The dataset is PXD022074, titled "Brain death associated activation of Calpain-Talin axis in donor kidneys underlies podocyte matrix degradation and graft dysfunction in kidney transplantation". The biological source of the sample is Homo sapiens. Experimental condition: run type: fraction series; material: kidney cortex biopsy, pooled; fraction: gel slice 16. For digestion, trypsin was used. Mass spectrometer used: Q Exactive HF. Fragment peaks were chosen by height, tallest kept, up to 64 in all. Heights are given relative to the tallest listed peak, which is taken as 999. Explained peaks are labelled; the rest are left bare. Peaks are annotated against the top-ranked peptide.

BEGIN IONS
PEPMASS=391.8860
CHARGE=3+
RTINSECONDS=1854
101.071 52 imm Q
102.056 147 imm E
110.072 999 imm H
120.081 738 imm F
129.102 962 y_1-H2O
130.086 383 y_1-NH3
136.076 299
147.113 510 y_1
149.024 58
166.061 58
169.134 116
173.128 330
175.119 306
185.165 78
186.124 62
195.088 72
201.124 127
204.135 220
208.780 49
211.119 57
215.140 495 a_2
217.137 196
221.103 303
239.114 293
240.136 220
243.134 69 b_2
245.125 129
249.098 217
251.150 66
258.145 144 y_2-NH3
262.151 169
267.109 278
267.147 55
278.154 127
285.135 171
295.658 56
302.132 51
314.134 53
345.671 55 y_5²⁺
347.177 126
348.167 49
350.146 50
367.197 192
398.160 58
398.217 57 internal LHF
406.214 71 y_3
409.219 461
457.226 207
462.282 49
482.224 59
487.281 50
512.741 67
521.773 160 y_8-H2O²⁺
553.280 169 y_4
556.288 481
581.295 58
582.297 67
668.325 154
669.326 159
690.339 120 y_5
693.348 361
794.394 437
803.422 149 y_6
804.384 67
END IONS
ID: LEKLHFMQK - 99%
Molecular formula: C54H88N14O13S; Calculated mass: 1172.6376 Da; Error: -1.2 ppm; Matched intensity: 42%; Protein: Sideroflexin-2 (SFXN2, Q96NB2); Position in protein: 250-258; Measured neutral mass: 1172.636 Da
Probably co-isolated: LEHTHFFSR/3 at m/z 391.87, with y_1 175.119, y_2 262.151, y_3 409.219, y_4 556.288, y_5 693.348, y_6 794.394